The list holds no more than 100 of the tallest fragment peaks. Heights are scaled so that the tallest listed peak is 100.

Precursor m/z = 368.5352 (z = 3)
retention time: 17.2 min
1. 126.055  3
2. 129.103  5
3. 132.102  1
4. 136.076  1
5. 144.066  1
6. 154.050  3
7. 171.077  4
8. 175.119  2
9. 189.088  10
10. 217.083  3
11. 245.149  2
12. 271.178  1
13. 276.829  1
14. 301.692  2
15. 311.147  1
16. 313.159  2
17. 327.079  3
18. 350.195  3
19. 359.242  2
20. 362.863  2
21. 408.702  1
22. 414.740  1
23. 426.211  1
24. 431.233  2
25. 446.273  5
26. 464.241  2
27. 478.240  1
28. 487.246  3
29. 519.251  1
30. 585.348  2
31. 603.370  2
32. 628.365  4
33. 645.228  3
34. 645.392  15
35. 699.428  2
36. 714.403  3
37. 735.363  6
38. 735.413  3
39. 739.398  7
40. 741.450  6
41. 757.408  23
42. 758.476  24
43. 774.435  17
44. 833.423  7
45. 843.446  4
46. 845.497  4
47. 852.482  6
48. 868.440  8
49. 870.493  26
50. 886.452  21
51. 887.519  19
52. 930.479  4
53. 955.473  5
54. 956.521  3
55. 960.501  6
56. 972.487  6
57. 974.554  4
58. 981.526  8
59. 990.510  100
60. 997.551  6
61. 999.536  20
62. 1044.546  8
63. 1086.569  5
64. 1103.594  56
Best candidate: SEERRSARL - high
Formula: C43H78N18O16
Calculated mass: 1102.5843 Da
Precursor mass error: -0.5 ppm
Explained intensity: 36%
Cleavages seen: 7 of 8
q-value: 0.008
Species: Homo sapiens
Precursor neutral mass: 1102.584 Da
Residues whose order the peaks leave open: S1-E2
Ions assigned:
ion	m/z
y1	132.102
y3	359.242
y4	446.273
y5²⁺	301.692
y6	758.476
y7	887.519
b2	217.083
b7²⁺	408.702
y2-NH3	271.178
y5-NH3	585.348
y6-NH3	741.450
y7-NH3	870.493
y8-NH3	999.536
b8-NH3	955.473
b8-NH3²⁺	478.240
a2	189.088
p-NH3³⁺	362.863
p	1103.594

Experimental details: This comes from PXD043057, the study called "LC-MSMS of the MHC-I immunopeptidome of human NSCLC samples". The sample was sourced from Homo sapiens. Sample conditions: material: lung tumor tissue; clinical group: non-small cell lung carcinoma; extract: MHC class I immunoprecipitation (W6/32), eluted peptides. Digestion: none; peptides measured without protease treatment. Spectra were acquired on orbitrap.